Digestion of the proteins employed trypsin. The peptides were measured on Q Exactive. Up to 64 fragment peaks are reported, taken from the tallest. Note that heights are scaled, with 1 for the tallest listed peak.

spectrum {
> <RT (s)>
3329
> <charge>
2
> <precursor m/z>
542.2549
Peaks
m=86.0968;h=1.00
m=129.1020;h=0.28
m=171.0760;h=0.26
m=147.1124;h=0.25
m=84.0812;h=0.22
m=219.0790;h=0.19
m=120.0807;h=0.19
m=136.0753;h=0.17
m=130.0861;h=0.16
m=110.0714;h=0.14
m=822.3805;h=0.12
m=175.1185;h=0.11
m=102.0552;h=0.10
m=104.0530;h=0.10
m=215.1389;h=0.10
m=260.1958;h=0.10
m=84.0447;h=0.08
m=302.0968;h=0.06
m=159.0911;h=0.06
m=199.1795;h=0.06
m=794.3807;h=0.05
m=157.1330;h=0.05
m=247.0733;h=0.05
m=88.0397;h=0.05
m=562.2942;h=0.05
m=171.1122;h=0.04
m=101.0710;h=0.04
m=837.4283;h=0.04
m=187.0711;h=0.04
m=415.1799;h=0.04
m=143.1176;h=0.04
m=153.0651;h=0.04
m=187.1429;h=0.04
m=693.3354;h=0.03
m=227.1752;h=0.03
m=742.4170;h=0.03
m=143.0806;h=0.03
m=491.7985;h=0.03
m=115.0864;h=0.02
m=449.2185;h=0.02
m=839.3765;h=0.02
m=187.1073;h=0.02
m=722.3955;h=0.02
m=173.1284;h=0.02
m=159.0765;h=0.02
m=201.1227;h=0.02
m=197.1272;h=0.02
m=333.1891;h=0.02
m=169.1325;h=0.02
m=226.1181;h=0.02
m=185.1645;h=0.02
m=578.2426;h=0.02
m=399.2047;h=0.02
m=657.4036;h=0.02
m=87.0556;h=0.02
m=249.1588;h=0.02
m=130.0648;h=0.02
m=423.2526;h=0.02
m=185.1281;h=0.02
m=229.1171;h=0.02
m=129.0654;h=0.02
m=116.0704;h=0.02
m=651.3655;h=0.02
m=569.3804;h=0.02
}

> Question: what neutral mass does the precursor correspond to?
First m/z − 1.00728, then × 2: 1082.495 Da.

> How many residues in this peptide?
Length: 9 residues.

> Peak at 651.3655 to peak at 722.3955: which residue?
The two peaks differ by 71.0300; this matches alanine (A), residue mass 71.0371.

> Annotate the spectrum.
86.0968 = imm. L/I; 129.1020 = y1-H2O+; 147.1124 = y1+; 84.0812 = imm. K-NH3; 219.0790 = a2+; 136.0753 = imm. Y; 130.0861 = y1-NH3+; 104.0530 = imm. M; 260.1958 = y2+; 302.0968 = int. DAD; 247.0733 = b2+; 88.0397 = a1+; 837.4283 = y7+; 187.0711 = int. DA; 415.1799 = int. DADL; 722.3955 = y6+; 159.0765 = int. DA-CO; 201.1227 = int. DL-CO; 423.2526 = y3+; 229.1171 = int. DL; 651.3655 = y5+

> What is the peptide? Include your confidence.
DMDADLYLK
P(correct): 99%

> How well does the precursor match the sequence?
Calculation gives m/z 542.2550, hence an error of -0.2 ppm.

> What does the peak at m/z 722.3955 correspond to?
You are looking at y6+ at m/z 722.3955, which corresponds to the last 6 residues (ADLYLK), charge 1+.